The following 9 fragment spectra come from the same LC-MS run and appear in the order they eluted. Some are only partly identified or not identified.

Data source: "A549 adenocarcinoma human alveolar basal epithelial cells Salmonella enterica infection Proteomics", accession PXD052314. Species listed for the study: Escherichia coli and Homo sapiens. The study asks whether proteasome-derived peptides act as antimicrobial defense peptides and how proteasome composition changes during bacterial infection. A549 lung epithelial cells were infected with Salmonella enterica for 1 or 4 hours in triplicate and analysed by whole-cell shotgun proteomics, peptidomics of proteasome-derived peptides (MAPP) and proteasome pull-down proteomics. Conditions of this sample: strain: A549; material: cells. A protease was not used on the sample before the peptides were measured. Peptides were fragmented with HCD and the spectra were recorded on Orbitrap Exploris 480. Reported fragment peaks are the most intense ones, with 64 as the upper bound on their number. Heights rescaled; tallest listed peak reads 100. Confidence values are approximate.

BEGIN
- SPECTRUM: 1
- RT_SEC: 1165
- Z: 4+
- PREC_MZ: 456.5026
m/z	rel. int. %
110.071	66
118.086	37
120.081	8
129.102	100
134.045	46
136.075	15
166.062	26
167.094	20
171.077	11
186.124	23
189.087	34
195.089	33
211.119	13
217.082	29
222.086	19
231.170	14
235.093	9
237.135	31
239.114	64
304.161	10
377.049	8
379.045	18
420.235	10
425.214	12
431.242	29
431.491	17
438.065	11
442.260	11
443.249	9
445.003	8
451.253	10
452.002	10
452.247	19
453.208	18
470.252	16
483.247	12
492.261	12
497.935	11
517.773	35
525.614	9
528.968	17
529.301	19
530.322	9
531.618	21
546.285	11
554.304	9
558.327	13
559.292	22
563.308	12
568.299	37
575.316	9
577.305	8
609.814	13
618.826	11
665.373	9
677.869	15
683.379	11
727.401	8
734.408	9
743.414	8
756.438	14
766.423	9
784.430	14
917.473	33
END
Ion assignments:
| m/z | ion |
|---|---|
| 110.071 | imm H |
| 118.086 | y1 |
| 120.081 | imm F |
| 211.119 | a2 |
| 231.170 | y2 |
| 239.114 | b2 |
| 431.242 | y16⁴⁺ |
| 431.491 | y16⁴⁺ isotope |
| 452.002 | precursor-H2O⁴⁺ |
| 452.247 | precursor-NH3⁴⁺ |
| 470.252 | int(HGKF) |
| 483.247 | b9²⁺ |
| 528.968 | y15³⁺ |
| 529.301 | y15³⁺ isotope |
| 530.322 | y5 |
| 531.618 | b15³⁺ |
| 558.327 | y11²⁺ |
| 784.430 | y15-NH3²⁺ |
Ranking: {"THGKFHGTVKAENGKLV": "very likely"}
Protein: Glyceraldehyde-3-phosphate dehydrogenase (GAPDH, P04406) | Position in protein: 52-68 | Stretches of unproven order: G3-H6, G7-V9, K10-E12, N13-K15

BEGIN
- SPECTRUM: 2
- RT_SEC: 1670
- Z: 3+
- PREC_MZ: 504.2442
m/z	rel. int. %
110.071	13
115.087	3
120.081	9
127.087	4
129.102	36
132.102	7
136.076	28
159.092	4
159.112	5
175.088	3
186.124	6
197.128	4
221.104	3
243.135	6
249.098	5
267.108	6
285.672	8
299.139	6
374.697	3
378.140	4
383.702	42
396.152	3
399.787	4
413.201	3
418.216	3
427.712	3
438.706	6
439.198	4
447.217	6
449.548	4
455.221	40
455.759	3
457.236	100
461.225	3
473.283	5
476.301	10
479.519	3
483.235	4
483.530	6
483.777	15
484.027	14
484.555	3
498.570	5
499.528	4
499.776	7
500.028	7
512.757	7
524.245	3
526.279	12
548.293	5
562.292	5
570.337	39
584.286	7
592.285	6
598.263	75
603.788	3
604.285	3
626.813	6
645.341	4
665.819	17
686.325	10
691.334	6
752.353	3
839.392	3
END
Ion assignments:
| m/z | ion |
|---|---|
| 120.081 | imm F |
| 136.076 | imm Y |
| 299.139 | a2 |
| 413.201 | b6²⁺ |
| 457.236 | y7²⁺ |
| 483.235 | b3 |
| 498.570 | precursor-NH3³⁺ |
| 584.286 | y9-NH3²⁺ |
| 598.263 | b4 |
| 665.819 | y10-NH3²⁺ |
| 686.325 | y5 |
Ranking: {"YYRDARSYNRF": "very likely"}
Protein: Proteasome subunit beta type-4 (PSMB4, P28070) | Position in protein: 222-232 | Stretches of unproven order: Y1-R3, A5-R6, S7-F11

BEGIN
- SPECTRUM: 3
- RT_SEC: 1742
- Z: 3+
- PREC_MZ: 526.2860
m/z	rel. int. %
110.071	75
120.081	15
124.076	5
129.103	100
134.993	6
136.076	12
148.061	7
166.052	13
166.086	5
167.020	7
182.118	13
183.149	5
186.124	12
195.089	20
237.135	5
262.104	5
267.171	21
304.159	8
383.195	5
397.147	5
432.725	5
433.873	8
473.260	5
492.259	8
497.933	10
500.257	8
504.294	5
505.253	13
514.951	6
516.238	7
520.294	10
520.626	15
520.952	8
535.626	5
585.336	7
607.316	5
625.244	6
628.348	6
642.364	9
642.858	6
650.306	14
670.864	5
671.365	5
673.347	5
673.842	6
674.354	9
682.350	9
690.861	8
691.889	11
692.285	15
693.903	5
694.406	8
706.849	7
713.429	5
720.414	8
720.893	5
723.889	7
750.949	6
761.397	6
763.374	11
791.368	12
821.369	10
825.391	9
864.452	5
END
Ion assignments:
| m/z | ion |
|---|---|
| 110.071 | imm H |
| 237.135 | b2 |
| 304.159 | b5²⁺ |
| 516.238 | y4 |
| 607.316 | b5 |
| 670.864 | y12²⁺ |
| 671.365 | y12²⁺ isotope |
Ranking: {"VHIEQGGLVKPERD": "toss-up"}

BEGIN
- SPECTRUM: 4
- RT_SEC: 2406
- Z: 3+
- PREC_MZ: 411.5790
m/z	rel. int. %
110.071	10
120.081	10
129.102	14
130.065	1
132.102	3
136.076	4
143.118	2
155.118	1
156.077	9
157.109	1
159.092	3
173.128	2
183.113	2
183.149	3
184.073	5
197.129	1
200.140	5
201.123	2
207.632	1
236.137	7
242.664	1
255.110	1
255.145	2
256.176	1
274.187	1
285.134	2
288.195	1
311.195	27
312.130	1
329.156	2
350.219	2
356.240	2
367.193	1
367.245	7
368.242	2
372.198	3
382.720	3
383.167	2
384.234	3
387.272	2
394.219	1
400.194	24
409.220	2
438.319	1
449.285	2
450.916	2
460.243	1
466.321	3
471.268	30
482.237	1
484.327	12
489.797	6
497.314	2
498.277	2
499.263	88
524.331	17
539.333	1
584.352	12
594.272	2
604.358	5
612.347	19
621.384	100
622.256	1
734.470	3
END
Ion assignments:
| m/z | ion |
|---|---|
| 110.071 | imm H |
| 156.077 | y1 |
| 255.110 | b2-NH3 |
| 255.145 | y2 |
| 256.176 | int(RV) |
| 311.195 | y5²⁺ |
| 312.130 | b3-NH3 |
| 329.156 | b3 |
| 367.245 | int(PIR) |
| 372.198 | a4 |
| 383.167 | b4-NH3 |
| 384.234 | int(RGAV) |
| 394.219 | y3-NH3 |
| 400.194 | b4 |
| 471.268 | a5 |
| 482.237 | b5-NH3 |
| 489.797 | b9²⁺ |
| 499.263 | b5 |
| 524.331 | y4 |
| 539.333 | b10²⁺ |
| 584.352 | a6 |
| 604.358 | y5-NH3 |
| 612.347 | b6 |
| 621.384 | y5 |
| 734.470 | y6 |
Ranking: {"DRGAVLPIRVH": "near certain"}
Protein: S-adenosylmethionine synthase isoform type-2 (MAT2A, P31153) | Position in protein: 191-201 | Stretches of unproven order: D1-G3, I8-R9

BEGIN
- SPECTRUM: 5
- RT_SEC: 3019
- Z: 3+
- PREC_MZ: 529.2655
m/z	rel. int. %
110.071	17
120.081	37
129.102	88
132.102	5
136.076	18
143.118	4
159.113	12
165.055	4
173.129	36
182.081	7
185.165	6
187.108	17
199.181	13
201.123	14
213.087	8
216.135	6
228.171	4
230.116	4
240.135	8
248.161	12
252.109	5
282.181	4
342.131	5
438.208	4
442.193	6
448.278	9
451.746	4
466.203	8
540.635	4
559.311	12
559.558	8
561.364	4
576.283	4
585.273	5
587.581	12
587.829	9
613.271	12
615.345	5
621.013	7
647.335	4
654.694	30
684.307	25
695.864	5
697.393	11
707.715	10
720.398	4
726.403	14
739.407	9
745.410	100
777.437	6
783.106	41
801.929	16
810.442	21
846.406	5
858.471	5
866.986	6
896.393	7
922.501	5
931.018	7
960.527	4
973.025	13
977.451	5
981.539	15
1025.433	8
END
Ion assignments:
| m/z | ion |
|---|---|
| 110.071 | imm H |
| 120.081 | imm F |
| 187.108 | a2 |
| 248.161 | y2 |
| 438.208 | a4 |
| 448.278 | y4 |
| 451.746 | y8²⁺ |
| 466.203 | b4 |
| 561.364 | y5 |
| 613.271 | b5 |
| 684.307 | b6 |
| 896.393 | b8 |
| 1025.433 | b9 |
Ranking: {"DVNHFAPDELTVKT": "near certain"}
Protein: Heat shock protein beta-1 (HSPB1, P04792) | Position in protein: 100-113 | Stretches of unproven order: D1-H4, P7-D8, T11-V12, K13-T14

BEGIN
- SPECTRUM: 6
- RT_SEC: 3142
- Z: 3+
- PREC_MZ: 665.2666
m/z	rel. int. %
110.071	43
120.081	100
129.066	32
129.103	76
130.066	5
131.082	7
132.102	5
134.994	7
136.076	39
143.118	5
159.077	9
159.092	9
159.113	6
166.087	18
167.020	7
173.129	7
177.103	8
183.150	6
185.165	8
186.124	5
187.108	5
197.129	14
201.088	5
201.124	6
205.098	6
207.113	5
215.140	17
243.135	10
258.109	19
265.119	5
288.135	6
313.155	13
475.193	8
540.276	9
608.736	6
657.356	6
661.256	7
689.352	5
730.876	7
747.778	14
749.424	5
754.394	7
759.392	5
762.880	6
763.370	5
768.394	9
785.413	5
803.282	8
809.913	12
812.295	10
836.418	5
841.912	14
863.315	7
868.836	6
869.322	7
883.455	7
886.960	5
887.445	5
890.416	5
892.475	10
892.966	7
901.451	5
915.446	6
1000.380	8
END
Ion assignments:
| m/z | ion |
|---|---|
| 110.071 | imm H |
| 120.081 | imm F |
| 129.066 | b2 |
| 136.076 | imm Y |
| 159.092 | imm W |
| 177.103 | int(GF-CO) |
| 201.088 | int(AE) |
| 205.098 | int(GF) |
| 215.140 | int(EL-CO) |
| 243.135 | int(EL) |
| 258.109 | b3 |
| 475.193 | y4 |
| 608.736 | y10²⁺ |
| 747.778 | y12²⁺ |
| 803.282 | y13-H2O²⁺ |
| 812.295 | y13²⁺ |
| 863.315 | y7 |
| 868.836 | y14²⁺ |
| 1000.380 | y8 |
Ranking: {"GAELEYDSEHSDWHGFD": "near certain"}
Protein: Adipose-secreted signaling protein (ADISSP, Q9GZN8) | Position in protein: 158-174 | Stretches of unproven order: G1-A2, Y6-D7, S8-E9, S11-W13, H14-D17

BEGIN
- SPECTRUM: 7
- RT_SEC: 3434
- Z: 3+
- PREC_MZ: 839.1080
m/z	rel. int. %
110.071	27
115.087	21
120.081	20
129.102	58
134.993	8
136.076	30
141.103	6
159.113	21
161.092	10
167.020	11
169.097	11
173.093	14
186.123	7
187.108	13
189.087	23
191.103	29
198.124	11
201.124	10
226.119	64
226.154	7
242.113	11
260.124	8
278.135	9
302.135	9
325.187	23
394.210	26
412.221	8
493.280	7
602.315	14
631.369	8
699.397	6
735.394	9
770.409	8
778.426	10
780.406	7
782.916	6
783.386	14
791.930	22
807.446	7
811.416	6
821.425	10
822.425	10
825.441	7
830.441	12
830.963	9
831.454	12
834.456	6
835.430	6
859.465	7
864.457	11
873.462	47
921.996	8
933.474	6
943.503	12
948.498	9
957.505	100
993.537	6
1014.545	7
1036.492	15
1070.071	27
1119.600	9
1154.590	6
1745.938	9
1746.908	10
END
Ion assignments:
| m/z | ion |
|---|---|
| 120.081 | imm F |
| 136.076 | imm Y |
| 159.113 | a2 |
| 161.092 | int(ST-CO) |
| 169.097 | b2-H2O |
| 173.093 | y2-H2O |
| 186.123 | int(GK) |
| 187.108 | b2 |
| 189.087 | int(ST) |
| 191.103 | y2 |
| 198.124 | int(PQ-CO) |
| 201.124 | int(SI) |
| 226.119 | int(PQ) |
| 260.124 | y3-H2O |
| 278.135 | y3 |
| 302.135 | b3 |
| 325.187 | int(PQV) |
| 394.210 | int(PAPQ) |
| 412.221 | int(PQVS) |
| 493.280 | int(PAPQV) |
| 602.315 | y6 |
| 735.394 | b13²⁺ |
| 770.409 | y8 |
| 782.916 | b14-H2O²⁺ |
| 791.930 | b14²⁺ |
| 864.457 | b15-H2O²⁺ |
| 873.462 | b15²⁺ |
| 921.996 | b16²⁺ |
| 933.474 | y9 |
| 948.498 | b17-H2O²⁺ |
| 957.505 | b17²⁺ |
| 993.537 | b9 |
| 1070.071 | b19²⁺ |
| 1119.600 | b20²⁺ |
| 1154.590 | b21-NH3²⁺ |
| 1745.938 | b15 |
Ranking: {"SVDYGKKSKLEFSIYPAPQVSTA": "near certain"}
Stretches of unproven order: S1-V2, Y4-K9, L10-S13, P18-Q19, T22-A23

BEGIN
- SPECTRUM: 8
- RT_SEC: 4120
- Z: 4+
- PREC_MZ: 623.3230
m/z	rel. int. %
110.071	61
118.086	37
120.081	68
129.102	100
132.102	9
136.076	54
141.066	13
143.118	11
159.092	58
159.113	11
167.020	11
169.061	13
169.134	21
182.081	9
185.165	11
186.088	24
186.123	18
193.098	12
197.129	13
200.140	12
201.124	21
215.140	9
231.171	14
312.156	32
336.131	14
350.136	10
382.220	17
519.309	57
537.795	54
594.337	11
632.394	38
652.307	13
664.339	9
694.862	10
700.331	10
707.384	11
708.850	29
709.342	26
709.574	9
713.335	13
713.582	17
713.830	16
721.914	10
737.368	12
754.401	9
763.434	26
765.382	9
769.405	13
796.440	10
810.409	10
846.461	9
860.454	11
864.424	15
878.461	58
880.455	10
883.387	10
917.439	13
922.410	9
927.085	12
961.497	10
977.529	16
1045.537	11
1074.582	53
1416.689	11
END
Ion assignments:
| m/z | ion |
|---|---|
| 132.102 | y1 |
| 136.076 | imm Y |
| 159.092 | imm W |
| 169.061 | b2-NH3 |
| 169.134 | int(PV-CO) |
| 186.088 | b2 |
| 197.129 | int(PV) |
| 200.140 | y3-NH3²⁺ |
| 312.156 | int(PVD) |
| 350.136 | int(GYE) |
| 382.220 | y6²⁺ |
| 519.309 | y4 |
| 537.795 | y9²⁺ |
| 594.337 | y10²⁺ |
| 632.394 | y5 |
| 652.307 | b10²⁺ |
| 664.339 | y16³⁺ |
| 708.850 | b11²⁺ |
| 763.434 | y6 |
| 860.454 | y7-H2O |
| 864.424 | b14²⁺ |
| 878.461 | y7 |
| 977.529 | y8 |
| 1074.582 | y9 |
| 1416.689 | b11 |
Ranking: {"ANWKYKYGYEIPVDMLCKRI": "near certain"}
Protein: Proteasome subunit alpha type-6 (PSMA6, P60900) | Position in protein: 99-118 | Stretches of unproven order: A1-N2, W3-K4, Y5-E10, C17-R19

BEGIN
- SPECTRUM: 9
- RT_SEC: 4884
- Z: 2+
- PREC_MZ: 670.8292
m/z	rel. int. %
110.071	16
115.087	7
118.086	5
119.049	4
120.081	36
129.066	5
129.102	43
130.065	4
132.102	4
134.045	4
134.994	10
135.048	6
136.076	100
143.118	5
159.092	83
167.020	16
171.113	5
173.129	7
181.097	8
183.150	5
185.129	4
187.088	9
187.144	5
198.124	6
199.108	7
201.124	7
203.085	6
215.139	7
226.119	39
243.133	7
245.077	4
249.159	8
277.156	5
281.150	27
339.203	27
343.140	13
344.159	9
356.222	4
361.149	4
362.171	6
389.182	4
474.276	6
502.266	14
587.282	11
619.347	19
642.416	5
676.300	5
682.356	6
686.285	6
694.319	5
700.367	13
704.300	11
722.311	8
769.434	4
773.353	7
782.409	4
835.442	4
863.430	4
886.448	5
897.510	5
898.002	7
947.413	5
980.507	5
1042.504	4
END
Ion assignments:
| m/z | ion |
|---|---|
| 118.086 | y1 |
| 136.076 | imm Y |
| 159.092 | imm W |
| 281.150 | y2 |
| 339.203 | int(PQL) |
| 343.140 | b3-H2O |
| 344.159 | int(PTY-H2O) |
| 361.149 | b3 |
| 362.171 | int(PTY) |
| 389.182 | int(YPQ) |
| 502.266 | int(YPQL) |
| 587.282 | int(PTYPQ) |
| 619.347 | y5 |
| 694.319 | a6 |
| 700.367 | int(PTYPQL) |
| 704.300 | b6-H2O |
| 722.311 | b6 |
| 782.409 | y6 |
| 947.413 | b8 |
| 980.507 | y8 |
| 1042.504 | b9-H2O |
Ranking: {"SSWPTYPQLYV": "near certain"}
Protein: Glutaredoxin-3 (GLRX3, O76003) | Position in protein: 195-205 | Stretches of unproven order: S1-W3, P4-T5, P7-Q8